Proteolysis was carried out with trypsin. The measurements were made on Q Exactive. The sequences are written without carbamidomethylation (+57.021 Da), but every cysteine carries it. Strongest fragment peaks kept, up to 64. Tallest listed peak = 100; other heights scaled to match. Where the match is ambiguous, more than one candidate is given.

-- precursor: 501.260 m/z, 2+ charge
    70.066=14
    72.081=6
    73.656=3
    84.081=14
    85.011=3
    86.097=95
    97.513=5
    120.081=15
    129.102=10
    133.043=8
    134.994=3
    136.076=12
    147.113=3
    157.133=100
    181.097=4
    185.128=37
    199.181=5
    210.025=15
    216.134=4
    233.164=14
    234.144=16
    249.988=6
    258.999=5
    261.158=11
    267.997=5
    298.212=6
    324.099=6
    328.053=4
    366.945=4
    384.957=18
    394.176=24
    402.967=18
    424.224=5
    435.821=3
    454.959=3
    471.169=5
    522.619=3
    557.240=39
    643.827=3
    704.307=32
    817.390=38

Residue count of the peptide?
8 amino acid residues.

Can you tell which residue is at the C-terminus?
Lysine, K.

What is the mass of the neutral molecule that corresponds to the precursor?
The expression (m/z − 1.00728) × 2 evaluates to 1000.505 Da.

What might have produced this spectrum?
AILFYCSK (prob. 0.99)

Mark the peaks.
84.081 = immonium K-NH3; 86.097 = immonium L/I; 120.081 = immonium F; 129.102 = y1-H2O; 133.043 = immonium C(cam); 136.076 = immonium Y; 147.113 = y1; 157.133 = a2; 185.128 = b2; 216.134 = y2-H2O; 233.164 = internal-LF-CO; 234.144 = y2; 261.158 = internal-LF; 298.212 = b3; 324.099 = internal-YC; 394.176 = y3; 424.224 = internal-LFY; 471.169 = internal-FYC; 557.240 = y4; 704.307 = y5; 817.390 = y6

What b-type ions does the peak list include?
b2 and b3.

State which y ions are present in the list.
y1, y2, y3, y4, y5 and y6.